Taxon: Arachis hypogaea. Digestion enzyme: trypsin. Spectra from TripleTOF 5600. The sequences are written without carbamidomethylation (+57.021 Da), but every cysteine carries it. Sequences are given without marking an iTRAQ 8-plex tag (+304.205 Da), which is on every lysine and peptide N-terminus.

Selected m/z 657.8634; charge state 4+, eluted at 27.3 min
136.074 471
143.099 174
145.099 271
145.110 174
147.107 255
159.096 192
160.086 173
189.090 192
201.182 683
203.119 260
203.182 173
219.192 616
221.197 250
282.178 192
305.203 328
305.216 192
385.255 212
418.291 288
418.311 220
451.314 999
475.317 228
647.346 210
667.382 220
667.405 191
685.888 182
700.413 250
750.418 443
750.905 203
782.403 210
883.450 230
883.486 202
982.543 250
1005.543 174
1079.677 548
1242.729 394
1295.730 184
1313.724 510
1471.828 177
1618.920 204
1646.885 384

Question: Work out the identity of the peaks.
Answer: y1 +K = 451.314, y3 +SE = 667.382, y4 +D = 782.403, y5 +T = 883.450, y6 +V = 982.543, b1 +L = 418.291, b4 +NDK = 1079.677, b5 +Y = 1242.729, b6^2 +Q = 685.888, b7^2 +E = 750.418, b8 +F = 1646.885, immonium Y = 136.074

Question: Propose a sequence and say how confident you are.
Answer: LNDKYQEFVTDSEK - confident

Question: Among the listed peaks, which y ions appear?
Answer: y1, y3, y4, y5 and y6.

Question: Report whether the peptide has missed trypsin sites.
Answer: The enzyme failed to cut after K4, giving a count of 1.

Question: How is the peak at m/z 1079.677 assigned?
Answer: The annotation at m/z 1079.677 is b4, which stands for the first 4 residues (LNDK), charge 1+.